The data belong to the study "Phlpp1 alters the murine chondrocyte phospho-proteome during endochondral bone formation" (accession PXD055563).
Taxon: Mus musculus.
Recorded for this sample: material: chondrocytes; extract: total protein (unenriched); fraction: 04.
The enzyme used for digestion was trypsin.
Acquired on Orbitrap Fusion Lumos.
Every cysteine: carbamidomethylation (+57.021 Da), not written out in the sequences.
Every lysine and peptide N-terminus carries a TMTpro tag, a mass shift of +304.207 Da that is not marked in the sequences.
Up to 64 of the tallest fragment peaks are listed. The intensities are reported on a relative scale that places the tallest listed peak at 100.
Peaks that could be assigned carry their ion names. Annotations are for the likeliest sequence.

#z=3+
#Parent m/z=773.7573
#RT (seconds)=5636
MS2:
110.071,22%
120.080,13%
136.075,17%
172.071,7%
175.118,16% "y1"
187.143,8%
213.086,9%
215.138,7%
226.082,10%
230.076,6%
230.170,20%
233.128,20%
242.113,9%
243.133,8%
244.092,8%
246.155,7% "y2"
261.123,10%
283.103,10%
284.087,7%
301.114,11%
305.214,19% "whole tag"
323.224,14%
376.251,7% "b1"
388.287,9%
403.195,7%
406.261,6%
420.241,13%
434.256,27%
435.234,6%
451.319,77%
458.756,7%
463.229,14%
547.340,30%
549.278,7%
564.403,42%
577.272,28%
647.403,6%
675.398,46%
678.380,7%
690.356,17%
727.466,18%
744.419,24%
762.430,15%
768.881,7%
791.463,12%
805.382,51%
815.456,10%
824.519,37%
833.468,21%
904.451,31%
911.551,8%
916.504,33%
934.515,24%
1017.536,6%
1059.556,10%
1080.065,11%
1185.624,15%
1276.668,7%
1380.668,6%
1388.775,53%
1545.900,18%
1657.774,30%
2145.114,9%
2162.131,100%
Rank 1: AAASGPASASAPAAEILLTPAR with a sodium ion in place of a proton (+21.982 Da); the site is not settled (possible)
Observed mass: 2318.250 Da